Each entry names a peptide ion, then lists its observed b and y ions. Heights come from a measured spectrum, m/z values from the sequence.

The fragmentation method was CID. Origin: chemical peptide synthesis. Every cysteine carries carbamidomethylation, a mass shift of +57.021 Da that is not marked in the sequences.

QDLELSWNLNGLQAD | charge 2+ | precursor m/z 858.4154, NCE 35
333.140 : 70 (y3)
503.246 : 50 (y5)
599.304 : 30 (b5)
617.289 : 200 (y6)
686.336 : 280 (b6)
730.373 : 200 (y7)
844.416 : 999 (y8)
872.415 : 450 (b7)
986.458 : 140 (b8)
1030.495 : 420 (y9)
1099.542 : 240 (b9)
1117.527 : 20 (y10)
1213.585 : 100 (b10)
1230.611 : 20 (y11)
1270.606 : 30 (b11)
1383.690 : 130 (b12)
1511.749 : 50 (b13)

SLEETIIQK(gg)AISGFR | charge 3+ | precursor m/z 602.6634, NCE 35
201.123 : 50 (b2)
330.166 : 20 (b3)
379.209 : 110 (y3)
446.754 : 80 (y7^2)
459.209 : 20 (b4)
466.241 : 210 (y4)
510.783 : 50 (y8^2)
560.256 : 30 (b5)
567.325 : 170 (y9^2)
579.325 : 170 (y5)
614.333 : 40 (b10^2)
623.867 : 50 (y10^2)
650.362 : 60 (y6)
670.875 : 40 (b11^2)
673.340 : 50 (b6)
674.391 : 120 (y11^2)
714.391 : 40 (b12^2)
738.912 : 120 (y12^2)
786.424 : 40 (b7)
803.433 : 999 (y13^2)
892.500 : 20 (y7)
914.483 : 20 (b8)
1227.658 : 10 (b10)

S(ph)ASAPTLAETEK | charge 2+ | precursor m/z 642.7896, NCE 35
239.043 : 80 (b2)
276.155 : 10 (y2)
326.075 : 130 (b3)
377.203 : 70 (y3)
396.211 : 20 (y7^2)
397.112 : 80 (b4)
444.737 : 60 (y8^2)
480.256 : 30 (y9^2)
506.246 : 100 (y4)
523.772 : 30 (y10^2)
577.283 : 150 (y5)
595.212 : 90 (b6)
690.367 : 50 (y6)
708.296 : 30 (b7)
779.333 : 20 (b8)
791.415 : 20 (y7)
888.467 : 999 (y8)
908.376 : 10 (b9)
959.504 : 260 (y9)
1046.536 : 70 (y10)
1138.466 : 10 (b11)

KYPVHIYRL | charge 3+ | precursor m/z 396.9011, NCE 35
132.102 : 53 (y1)
282.679 : 53 (y4^2)
288.203 : 158 (y2)
313.176 : 210 (b5^2)
351.208 : 237 (y5^2)
369.719 : 131 (b6^2)
449.269 : 605 (y7^2)
451.266 : 289 (y3)
488.287 : 79 (b4)
529.301 : 999 (b8^2)
530.801 : 920 (y8^2)
564.350 : 447 (y4)
625.346 : 53 (b5)
701.409 : 53 (y5)